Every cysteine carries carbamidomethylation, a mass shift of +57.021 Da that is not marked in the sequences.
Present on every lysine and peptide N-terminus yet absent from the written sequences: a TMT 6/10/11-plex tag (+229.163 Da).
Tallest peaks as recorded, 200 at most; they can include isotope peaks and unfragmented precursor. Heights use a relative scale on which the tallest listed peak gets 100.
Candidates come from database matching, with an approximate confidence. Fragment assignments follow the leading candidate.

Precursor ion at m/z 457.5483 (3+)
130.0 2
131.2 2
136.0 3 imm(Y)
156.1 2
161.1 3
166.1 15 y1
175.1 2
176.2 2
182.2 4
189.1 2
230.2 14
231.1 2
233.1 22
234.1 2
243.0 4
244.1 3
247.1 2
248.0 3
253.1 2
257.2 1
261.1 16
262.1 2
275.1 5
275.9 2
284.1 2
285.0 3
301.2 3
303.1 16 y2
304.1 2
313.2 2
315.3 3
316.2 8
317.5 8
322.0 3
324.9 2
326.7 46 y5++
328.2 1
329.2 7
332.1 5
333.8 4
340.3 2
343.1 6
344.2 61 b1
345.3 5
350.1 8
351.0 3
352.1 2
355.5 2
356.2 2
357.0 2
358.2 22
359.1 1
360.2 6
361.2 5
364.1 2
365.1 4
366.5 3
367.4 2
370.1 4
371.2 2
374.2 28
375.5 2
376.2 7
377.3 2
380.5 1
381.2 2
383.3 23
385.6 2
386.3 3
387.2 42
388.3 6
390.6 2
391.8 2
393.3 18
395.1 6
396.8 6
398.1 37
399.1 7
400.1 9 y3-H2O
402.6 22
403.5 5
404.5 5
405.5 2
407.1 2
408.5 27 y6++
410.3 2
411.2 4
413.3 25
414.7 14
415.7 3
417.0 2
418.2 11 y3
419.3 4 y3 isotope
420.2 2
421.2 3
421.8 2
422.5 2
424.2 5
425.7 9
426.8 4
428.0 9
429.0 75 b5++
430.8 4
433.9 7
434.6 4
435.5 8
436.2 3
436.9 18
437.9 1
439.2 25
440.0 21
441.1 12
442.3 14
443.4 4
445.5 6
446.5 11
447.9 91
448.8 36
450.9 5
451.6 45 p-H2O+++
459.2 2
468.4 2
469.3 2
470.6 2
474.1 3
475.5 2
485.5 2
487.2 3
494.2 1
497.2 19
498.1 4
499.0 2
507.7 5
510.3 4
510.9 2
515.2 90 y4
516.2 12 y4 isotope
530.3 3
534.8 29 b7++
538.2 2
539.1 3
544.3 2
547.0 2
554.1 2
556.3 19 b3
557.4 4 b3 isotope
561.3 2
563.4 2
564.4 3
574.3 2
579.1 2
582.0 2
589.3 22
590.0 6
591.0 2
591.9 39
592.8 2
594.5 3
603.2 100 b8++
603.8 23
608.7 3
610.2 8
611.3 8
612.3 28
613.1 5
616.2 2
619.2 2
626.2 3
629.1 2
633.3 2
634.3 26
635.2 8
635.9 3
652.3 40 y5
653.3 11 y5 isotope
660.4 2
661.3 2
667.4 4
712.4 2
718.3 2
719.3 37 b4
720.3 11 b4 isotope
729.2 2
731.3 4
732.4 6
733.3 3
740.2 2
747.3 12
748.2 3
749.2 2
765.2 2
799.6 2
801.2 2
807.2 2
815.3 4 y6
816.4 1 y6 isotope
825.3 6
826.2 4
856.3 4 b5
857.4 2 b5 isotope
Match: NDPYHPDHF - 99%
Mods: only the fixed ones
Molecular formula: C60[13C]4H84N15[15N]O18
Calculated mass: 1369.6254 Da
Error: -1.7 ppm
Explained intensity: 37%
Bond coverage: 7 of 8
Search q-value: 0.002

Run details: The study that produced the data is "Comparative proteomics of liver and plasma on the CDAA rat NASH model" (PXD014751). Source organism: Rattus norvegicus. Sample conditions: strain: Han Wistar (RjHan:WI); time: 12 weeks on diet; diet: CDAA and CSAA animals mixed in one TMT plex. Proteins were digested with trypsin. The peptide ions were fragmented by CID; the mass spectrometer was Orbitrap Fusion Lumos. Fragment m/z values are accurate only to about 0.5.